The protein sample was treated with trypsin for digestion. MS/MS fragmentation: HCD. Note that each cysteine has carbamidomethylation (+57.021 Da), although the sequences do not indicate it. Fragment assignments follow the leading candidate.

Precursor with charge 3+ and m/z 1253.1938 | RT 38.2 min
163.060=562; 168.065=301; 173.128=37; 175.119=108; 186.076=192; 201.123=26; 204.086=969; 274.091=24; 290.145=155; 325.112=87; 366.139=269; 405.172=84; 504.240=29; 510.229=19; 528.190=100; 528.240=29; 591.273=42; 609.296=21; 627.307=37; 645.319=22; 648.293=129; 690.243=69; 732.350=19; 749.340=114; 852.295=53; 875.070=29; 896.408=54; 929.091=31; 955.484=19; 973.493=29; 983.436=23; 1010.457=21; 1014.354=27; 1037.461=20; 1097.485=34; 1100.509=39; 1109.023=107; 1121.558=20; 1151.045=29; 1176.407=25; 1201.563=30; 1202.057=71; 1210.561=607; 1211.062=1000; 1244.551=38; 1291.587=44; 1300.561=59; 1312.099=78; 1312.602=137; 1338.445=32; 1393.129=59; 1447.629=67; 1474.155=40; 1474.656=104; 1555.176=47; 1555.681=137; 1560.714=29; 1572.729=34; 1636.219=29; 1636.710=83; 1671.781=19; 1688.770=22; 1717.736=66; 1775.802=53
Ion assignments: 175.119 = y1 +R, 290.145 = y2 +D, 405.172 = y3 +D, 504.240 = y4 +V, 591.273 = y5 +S, 648.293 = y6 +G, 749.340 = y7 +T, 896.408 = y8 +F, 1010.457 = y9 +N, 1097.485 = y10 +S, 1244.551 = y11 +F, 1572.729 = y14 +SQL, 1671.781 = y15 +V, 201.123 = b2 +SL, 645.319 = b8, 732.350 = b9 +S, 973.493 = b11 +QL, 528.240 = b7-H2O, 627.307 = b8-H2O, 955.484 = b11-H2O, 173.128 = a2, 168.065 = HexNAc-2H2O oxonium, 186.076 = HexNAc-H2O oxonium, 204.086 = HexNAc oxonium, 366.139 = HexHexNAc oxonium, 528.190 = Hex2HexNAc oxonium, 875.070 = Y2+++, 929.091 = Y3+++, 1109.023 = Y0++, 1210.561 = Y1++, 1312.099 = Y2++, 1393.129 = Y3++, 1474.155 = Y4++, 1555.176 = Y5++, 1211.062 = Y1++ M+1, 1312.602 = Y2++ M+1, 1474.656 = Y4++ M+1, 1555.681 = Y5++ M+1
Possible sequences:
1) SLGSGGSVSQLFSN(HexNAc2Hex7)FTGSVDDR (90%)
Modified residues: an N-glycan of composition HexNAc2Hex7 on N14
Precursor mass error: -0.9 ppm
Intensity explained: 77%
Measured neutral mass: 3756.560 Da
Order taken from the database: S1-L2, G3-S7, Q10-L11